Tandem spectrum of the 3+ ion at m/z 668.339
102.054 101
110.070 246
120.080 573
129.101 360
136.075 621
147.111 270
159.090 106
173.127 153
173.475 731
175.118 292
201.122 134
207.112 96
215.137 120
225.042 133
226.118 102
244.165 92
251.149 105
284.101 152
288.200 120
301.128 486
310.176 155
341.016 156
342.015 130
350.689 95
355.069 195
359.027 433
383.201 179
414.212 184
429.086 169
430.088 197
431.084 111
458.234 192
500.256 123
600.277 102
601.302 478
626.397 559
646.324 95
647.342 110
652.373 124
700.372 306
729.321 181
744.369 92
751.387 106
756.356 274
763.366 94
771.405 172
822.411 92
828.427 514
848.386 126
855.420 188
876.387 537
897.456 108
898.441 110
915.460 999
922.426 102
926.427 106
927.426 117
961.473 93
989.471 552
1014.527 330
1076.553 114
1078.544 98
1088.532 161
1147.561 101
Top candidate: YHIGEEFLVSGAVTSHTR, 0.99
Modified residues: none
Molecular formula: C89H135N25O28
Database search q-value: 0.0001
What each peak is: y1 +R (175.12) | y4 +SHT (500.26) | y5 +T (601.30) | y6 +V (700.37) | y6++ (350.69) | y7 +A (771.41) | y8 +G (828.43) | y9 +S (915.46) | y9++ (458.23) | y10 +V (1014.53) | b2 +YH (301.13) | b3 +I (414.21) | b5 +GE (600.28) | b6 +E (729.32) | b7 +F (876.39) | b8 +L (989.47) | b9 +V (1088.53) | y9-H2O (897.46) | y9-NH3 (898.44) | b16-H2O++ (855.42) | a7 (848.39) | a8 (961.47) | VT-CO internal (173.13) | VT internal (201.12) | HI internal (251.15) | Imm-E (102.05) | Imm-H (110.07) | Imm-F (120.08) | Imm-Y (136.08)

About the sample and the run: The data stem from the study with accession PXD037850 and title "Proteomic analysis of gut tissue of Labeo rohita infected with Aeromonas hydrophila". The material is from Labeo rohita. Experimental condition: material: intestine tissue; treatment: vehicle (PBS injection); time: 48 hours post infection. Proteins were cut into peptides with trypsin. Fragmentation: HCD; instrument: Orbitrap Fusion.